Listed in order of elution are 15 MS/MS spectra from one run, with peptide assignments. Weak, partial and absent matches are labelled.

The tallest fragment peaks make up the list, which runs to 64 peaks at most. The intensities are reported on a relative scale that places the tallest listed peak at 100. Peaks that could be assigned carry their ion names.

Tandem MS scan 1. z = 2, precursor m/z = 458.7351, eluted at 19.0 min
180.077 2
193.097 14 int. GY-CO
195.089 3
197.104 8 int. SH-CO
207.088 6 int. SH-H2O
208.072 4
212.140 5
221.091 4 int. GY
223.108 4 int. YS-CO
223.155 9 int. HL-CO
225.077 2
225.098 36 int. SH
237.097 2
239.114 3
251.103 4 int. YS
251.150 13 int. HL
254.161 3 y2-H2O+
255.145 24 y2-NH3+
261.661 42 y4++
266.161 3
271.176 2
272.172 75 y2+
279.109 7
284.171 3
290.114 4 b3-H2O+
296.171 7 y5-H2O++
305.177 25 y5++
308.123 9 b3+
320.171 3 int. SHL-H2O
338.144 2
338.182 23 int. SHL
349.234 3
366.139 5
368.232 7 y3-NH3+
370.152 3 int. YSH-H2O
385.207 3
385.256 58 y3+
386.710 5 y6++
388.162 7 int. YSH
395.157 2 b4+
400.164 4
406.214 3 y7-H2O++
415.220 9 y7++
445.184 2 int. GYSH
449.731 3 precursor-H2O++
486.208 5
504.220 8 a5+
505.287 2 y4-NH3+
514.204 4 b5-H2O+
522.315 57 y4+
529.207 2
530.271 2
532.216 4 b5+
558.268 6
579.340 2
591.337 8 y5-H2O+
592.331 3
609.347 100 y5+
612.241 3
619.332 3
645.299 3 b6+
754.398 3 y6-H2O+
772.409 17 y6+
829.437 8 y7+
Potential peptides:
1. SGYSHLPR | very strong
Calculated mass: 915.4563 Da
Mass error: -0.7 ppm
Neutral mass: 915.456 Da
Order not shown by the fragments: P7-R8

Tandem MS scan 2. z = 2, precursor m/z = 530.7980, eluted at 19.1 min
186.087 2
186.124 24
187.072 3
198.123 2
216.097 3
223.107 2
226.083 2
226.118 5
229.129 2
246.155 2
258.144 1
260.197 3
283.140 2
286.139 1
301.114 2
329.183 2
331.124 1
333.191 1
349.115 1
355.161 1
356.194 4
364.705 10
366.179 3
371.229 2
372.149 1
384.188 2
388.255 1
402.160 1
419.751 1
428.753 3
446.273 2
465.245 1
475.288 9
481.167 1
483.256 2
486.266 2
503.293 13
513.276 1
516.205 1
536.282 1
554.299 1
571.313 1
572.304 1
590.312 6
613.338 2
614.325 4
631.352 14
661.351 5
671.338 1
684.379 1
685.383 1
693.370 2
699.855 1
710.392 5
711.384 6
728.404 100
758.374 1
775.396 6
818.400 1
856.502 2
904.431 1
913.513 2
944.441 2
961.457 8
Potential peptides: no peptide assigned
Neutral mass: 1059.581 Da

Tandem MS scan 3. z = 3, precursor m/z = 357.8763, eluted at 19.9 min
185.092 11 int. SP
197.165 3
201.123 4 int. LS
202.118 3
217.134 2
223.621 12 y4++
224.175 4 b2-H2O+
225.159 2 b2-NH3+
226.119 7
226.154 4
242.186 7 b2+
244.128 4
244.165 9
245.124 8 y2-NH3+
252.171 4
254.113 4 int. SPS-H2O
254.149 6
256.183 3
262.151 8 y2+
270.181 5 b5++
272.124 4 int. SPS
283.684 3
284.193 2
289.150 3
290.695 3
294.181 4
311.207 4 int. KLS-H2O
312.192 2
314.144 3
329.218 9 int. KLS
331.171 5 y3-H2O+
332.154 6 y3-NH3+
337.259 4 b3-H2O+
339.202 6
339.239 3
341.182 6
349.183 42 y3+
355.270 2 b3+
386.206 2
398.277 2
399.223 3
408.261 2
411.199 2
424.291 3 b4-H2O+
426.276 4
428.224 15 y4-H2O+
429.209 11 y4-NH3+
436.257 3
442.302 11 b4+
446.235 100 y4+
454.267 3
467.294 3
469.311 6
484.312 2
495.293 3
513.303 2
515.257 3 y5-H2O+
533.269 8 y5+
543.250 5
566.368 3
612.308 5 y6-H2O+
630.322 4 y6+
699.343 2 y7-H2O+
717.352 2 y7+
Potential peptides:
1. LKLSPSPSSR | very strong
Calculated mass: 1070.6084 Da
Mass error: -1.2 ppm
Neutral mass: 1070.607 Da
Order not shown by the fragments: L1-K2, S9-R10

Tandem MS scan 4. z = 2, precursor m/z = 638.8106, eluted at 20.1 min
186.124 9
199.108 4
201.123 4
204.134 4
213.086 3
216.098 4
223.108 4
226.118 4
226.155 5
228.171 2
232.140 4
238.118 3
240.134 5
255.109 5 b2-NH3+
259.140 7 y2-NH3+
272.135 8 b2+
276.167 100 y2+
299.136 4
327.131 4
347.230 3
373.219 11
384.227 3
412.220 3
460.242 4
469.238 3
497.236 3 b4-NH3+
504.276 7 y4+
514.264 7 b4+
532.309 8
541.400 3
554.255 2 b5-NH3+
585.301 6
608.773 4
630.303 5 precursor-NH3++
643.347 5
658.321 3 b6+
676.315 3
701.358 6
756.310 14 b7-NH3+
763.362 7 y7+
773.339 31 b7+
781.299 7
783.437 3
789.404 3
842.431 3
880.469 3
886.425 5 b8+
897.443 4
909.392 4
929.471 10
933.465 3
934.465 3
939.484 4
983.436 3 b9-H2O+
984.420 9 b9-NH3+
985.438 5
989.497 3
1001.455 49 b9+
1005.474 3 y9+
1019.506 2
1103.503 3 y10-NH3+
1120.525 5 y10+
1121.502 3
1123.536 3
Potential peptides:
1. RDLEGSDIDTR | very strong
Calculated mass: 1275.6055 Da
Mass error: +0.9 ppm
Neutral mass: 1275.607 Da
Order not shown by the fragments: L3-E4, G5-S6, T10-R11

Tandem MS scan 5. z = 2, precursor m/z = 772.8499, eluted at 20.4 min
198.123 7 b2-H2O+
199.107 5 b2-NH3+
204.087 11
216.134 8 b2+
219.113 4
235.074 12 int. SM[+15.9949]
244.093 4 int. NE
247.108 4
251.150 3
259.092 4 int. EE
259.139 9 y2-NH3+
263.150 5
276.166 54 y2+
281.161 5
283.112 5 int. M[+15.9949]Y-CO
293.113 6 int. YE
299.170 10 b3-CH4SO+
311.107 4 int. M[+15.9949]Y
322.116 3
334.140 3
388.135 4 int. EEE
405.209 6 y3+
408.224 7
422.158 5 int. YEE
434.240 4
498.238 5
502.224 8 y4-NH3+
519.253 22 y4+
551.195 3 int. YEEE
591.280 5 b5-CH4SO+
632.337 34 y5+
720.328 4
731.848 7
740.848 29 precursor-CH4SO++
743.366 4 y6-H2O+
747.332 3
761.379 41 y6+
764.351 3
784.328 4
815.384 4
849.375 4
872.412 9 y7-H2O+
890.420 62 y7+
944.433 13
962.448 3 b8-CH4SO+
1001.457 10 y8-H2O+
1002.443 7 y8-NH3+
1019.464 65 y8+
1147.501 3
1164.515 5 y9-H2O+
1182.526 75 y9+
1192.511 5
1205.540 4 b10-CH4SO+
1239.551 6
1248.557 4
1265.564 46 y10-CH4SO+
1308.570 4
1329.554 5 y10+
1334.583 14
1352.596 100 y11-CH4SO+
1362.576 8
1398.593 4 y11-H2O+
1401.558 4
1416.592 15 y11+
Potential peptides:
1. KSM[+15.9949]YEEEINETR | very strong
Calculated mass: 1543.6824 Da
Mass error: +1.8 ppm
Neutral mass: 1543.685 Da
Order not shown by the fragments: T11-R12

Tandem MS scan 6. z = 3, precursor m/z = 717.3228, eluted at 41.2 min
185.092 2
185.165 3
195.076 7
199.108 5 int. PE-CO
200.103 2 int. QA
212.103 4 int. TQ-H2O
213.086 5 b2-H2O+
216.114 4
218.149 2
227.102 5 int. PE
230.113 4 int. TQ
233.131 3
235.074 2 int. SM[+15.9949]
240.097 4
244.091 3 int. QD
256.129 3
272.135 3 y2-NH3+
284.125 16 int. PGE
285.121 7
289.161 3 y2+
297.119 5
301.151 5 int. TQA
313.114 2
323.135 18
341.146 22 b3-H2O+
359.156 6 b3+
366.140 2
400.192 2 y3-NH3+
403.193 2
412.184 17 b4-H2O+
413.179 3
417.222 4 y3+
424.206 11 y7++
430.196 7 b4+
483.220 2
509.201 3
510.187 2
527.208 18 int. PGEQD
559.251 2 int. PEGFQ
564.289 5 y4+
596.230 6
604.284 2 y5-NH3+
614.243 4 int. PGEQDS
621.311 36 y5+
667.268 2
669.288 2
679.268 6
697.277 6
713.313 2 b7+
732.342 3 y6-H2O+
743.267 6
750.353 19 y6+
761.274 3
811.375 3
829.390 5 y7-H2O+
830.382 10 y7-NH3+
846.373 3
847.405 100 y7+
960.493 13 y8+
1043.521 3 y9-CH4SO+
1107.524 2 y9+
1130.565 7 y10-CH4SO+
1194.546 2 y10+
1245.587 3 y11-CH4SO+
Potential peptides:
1. ETQAPGEQDSM[+15.9949]LPEGFQNR | very strong
Calculated mass: 2148.9382 Da
Mass error: +3.9 ppm
Neutral mass: 2148.947 Da
Order not shown by the fragments: E1-Q3, P5-E7, Q8-D9, N18-R19

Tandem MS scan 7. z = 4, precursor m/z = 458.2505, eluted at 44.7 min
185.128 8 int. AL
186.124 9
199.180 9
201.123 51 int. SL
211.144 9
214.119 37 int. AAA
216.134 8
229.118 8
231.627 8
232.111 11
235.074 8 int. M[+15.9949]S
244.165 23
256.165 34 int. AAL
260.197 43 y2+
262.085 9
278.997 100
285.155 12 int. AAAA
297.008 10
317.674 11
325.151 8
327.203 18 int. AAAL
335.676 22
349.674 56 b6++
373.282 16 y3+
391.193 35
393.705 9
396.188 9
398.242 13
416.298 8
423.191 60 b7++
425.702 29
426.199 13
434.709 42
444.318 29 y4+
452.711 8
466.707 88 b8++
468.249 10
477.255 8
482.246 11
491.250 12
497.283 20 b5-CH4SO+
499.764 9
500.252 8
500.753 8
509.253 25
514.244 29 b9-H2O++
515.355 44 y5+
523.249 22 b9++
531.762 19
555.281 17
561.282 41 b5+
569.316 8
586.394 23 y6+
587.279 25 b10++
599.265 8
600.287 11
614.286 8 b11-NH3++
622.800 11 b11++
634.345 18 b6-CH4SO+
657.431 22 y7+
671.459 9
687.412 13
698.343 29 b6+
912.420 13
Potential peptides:
1. RM[+15.9949]SVAHM[+15.9949]SLQAAAALLK | very strong
Calculated mass: 1828.9652 Da
Mass error: +4.2 ppm
Neutral mass: 1828.973 Da
Order not shown by the fragments: R1-A5, L16-K17

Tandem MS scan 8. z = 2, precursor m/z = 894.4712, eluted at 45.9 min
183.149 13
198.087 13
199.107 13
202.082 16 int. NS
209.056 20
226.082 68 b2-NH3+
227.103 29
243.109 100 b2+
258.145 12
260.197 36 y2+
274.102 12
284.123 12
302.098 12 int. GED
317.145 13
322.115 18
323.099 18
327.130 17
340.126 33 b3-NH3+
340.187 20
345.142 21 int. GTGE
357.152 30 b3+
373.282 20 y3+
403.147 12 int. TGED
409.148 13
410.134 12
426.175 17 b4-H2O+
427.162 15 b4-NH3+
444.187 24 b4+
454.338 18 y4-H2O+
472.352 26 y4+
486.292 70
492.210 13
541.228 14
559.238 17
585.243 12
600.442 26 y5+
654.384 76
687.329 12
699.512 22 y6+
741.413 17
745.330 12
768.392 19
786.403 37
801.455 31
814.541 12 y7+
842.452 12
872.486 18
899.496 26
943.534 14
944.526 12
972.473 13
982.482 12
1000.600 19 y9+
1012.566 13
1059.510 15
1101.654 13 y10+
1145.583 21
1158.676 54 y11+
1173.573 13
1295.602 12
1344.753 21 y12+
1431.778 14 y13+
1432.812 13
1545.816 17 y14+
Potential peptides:
1. NQNSWGTGEDVKVILK | very strong
Calculated mass: 1786.9214 Da
Mass error: +3.6 ppm
Neutral mass: 1786.928 Da
Order not shown by the fragments: N1-Q2, G8-E9, L15-K16

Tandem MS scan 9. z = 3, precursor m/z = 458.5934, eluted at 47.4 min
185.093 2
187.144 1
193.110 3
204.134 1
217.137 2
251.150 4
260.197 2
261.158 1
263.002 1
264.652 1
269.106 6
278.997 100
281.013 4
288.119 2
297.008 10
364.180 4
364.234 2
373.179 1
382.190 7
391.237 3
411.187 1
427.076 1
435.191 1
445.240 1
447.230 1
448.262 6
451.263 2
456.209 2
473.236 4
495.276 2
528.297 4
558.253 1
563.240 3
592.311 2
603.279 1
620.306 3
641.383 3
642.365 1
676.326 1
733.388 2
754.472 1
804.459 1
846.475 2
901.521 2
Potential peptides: unassigned
Neutral mass: 1372.758 Da

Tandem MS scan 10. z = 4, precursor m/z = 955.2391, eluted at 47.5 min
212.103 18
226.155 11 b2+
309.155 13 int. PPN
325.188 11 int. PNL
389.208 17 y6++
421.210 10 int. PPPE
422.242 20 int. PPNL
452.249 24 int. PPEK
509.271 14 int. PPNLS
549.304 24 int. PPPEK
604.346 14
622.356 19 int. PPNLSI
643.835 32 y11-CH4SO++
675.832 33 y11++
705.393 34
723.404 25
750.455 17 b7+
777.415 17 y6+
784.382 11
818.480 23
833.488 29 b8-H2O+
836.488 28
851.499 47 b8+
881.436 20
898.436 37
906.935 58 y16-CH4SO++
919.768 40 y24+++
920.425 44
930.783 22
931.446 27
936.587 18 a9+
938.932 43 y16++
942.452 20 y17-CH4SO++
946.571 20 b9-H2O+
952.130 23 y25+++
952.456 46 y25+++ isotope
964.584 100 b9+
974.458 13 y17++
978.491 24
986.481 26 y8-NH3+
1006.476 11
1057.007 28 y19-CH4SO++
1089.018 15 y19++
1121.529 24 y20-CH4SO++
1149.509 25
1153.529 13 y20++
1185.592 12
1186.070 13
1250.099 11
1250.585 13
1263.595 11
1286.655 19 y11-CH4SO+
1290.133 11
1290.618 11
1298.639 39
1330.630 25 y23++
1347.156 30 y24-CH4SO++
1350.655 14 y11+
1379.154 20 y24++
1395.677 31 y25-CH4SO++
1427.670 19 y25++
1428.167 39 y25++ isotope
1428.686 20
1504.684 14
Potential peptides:
1. KPPNLSITIPPPEKETQAPGEQDSM[+15.9949]LPEGFQNRR | strong
Calculated mass: 3816.9105 Da
Mass error: +4.4 ppm
Neutral mass: 3816.927 Da
Order not shown by the fragments: K1-P2, P3-I7, P12-K14, T16-Q17, P19-D23, S24-E28, G29-R34

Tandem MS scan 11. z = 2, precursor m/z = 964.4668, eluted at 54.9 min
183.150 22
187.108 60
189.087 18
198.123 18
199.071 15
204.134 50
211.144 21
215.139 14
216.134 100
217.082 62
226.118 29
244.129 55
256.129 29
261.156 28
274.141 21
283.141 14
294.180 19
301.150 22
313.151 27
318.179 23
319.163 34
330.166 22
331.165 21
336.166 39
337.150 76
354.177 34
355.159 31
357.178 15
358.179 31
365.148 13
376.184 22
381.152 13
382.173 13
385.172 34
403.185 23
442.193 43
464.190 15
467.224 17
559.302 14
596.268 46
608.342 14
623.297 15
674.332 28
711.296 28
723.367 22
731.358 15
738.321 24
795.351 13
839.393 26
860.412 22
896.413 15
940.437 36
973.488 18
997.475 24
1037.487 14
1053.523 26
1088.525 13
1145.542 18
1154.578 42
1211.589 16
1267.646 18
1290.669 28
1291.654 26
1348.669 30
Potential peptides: no peptide assigned
Neutral mass: 1926.919 Da

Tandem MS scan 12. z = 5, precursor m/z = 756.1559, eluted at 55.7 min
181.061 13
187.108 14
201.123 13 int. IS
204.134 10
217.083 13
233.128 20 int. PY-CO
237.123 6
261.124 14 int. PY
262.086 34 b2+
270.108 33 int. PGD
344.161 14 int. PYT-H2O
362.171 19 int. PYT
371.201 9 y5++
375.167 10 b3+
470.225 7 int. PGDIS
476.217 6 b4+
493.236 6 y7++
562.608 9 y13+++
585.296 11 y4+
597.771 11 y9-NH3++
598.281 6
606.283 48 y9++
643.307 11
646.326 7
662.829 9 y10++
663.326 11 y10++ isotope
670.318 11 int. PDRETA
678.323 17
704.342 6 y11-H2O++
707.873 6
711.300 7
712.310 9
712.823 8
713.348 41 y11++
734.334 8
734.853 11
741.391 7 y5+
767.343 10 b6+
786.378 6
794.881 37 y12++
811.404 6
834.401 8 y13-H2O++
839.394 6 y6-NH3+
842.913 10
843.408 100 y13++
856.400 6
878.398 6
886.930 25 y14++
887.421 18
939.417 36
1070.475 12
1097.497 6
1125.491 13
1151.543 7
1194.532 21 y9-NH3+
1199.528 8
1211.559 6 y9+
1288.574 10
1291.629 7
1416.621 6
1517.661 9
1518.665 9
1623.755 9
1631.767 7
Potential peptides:
1. NM[+15.9949]ITQYWPDRETAPGDISPYTIPEEDRHC[+57.0215]IR | strong
Calculated mass: 3775.7359 Da
Mass error: +1.9 ppm
Neutral mass: 3775.743 Da
Order not shown by the fragments: N1-M2, Q5-Y6, W7-I17, P23-E24, E25-D26, H28-R31

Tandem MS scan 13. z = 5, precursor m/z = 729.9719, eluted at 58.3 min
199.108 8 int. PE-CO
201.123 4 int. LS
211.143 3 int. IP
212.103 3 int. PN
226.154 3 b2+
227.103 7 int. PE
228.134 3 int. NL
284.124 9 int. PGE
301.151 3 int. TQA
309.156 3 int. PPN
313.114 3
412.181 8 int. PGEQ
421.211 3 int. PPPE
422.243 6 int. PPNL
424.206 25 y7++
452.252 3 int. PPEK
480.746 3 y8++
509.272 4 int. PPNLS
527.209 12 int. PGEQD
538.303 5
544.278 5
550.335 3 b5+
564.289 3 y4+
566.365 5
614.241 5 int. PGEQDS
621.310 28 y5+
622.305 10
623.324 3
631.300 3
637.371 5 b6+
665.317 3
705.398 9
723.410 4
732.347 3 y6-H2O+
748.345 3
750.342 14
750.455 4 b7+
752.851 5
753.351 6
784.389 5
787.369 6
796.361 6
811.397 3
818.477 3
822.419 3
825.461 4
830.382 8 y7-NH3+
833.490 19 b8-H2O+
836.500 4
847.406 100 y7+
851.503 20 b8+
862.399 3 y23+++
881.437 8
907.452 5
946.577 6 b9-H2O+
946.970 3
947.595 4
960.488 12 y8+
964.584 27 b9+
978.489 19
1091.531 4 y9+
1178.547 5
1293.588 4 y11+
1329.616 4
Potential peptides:
1. KPPNLSITIPPPEKETQAPGEQDSMLPEGFQNR | strong
Calculated mass: 3644.8145 Da
Mass error: +2.4 ppm
Neutral mass: 3644.823 Da
Order not shown by the fragments: K1-P2, P3-L5, P11-Q22, D23-S24, P27-E28, F30-R33

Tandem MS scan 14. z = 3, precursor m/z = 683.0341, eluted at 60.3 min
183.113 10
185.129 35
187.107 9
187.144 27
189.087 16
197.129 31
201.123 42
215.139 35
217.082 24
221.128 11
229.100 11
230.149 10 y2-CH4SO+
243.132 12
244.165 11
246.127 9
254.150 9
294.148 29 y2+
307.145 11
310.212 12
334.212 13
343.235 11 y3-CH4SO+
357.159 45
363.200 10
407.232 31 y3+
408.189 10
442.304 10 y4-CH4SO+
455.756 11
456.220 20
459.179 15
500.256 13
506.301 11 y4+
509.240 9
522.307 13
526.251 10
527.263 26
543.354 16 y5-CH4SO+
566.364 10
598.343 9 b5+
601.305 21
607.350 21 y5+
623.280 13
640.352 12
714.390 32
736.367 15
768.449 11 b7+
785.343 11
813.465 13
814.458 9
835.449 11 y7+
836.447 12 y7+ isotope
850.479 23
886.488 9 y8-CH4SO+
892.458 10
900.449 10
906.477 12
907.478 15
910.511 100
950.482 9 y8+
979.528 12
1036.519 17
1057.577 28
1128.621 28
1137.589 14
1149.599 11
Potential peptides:
1. LKPMQVALSEDDLTVLM[+15.9949]K | strong
Calculated mass: 2046.0741 Da
Mass error: +3.1 ppm
Neutral mass: 2046.080 Da
Order not shown by the fragments: L1-Q5, V6-A7, L8-E10, D12-L13, M17-K18
Likely co-fragmented peptide: ITLEAVLNTTC[+57.0215]K [z=2] - 215.139 [b2+], 307.145 [y2+], 408.189 [y3+], 509.240 [y4+], 623.280 [y5+], 736.367 [y6+], 906.477 [y8+]

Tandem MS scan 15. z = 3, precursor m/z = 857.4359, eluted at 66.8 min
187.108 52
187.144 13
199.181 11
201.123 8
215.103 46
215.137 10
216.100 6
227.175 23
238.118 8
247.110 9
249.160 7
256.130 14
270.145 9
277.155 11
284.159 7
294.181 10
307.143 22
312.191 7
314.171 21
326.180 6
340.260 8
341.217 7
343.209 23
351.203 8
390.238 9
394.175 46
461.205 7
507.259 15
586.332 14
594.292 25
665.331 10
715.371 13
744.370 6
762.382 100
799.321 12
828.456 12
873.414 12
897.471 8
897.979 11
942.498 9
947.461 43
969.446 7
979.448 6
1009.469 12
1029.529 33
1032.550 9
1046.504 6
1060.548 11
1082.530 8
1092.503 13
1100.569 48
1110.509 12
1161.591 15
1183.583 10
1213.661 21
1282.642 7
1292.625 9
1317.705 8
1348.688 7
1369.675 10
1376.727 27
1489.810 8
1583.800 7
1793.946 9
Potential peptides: not identified
Neutral mass: 2569.286 Da

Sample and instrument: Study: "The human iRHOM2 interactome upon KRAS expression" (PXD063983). Source organism: Homo sapiens. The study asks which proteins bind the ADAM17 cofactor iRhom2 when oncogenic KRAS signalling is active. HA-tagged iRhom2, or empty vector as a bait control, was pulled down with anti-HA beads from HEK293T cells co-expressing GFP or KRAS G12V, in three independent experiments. Sample conditions: material: cells (anti-HA immunoprecipitate); genotype: HA-iRhom2 wild type; treatment: GFP control; medium: DMEM high glucose with 10% FBS; extract: anti-HA pull-down, on-bead tryptic digest. Digestion enzyme: trypsin. Recorded with HCD fragmentation (instrument: Q Exactive).